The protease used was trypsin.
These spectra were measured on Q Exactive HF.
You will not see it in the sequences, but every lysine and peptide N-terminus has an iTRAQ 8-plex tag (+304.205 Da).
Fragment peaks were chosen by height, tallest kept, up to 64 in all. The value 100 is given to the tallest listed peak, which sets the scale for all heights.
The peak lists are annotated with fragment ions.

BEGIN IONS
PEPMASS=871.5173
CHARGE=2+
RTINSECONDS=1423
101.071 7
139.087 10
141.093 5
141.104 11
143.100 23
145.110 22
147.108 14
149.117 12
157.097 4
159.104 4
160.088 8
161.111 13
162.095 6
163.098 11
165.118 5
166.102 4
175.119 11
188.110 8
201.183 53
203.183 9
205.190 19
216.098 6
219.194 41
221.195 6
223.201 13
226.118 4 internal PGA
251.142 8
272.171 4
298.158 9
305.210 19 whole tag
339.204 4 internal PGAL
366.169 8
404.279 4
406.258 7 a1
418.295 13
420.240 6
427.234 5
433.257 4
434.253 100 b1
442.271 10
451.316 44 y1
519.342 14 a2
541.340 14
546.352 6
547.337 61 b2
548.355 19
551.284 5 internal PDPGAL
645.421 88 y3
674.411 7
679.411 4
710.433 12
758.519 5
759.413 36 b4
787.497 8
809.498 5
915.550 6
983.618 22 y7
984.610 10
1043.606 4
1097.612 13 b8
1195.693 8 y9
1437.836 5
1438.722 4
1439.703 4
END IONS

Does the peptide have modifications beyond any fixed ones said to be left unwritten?
No, nothing to report.

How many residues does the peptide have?
11 residues.

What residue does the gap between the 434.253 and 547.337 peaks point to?
The gap amounts to 113.084; the matching residue is leucine or isoleucine (L/I) at residue mass 113.084.

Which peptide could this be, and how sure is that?
EIPDPGALPPK
Match probability: 99%
Not ruled out: none

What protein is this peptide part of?
ATPase plasma membrane Ca2+ transporting 2 (A0A3Q1ENI2), residues 526 to 536 (not unique: other genes encoding it, 5).

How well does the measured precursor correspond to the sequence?
m/z calculated: 871.5190. Resulting error: -2.0 ppm.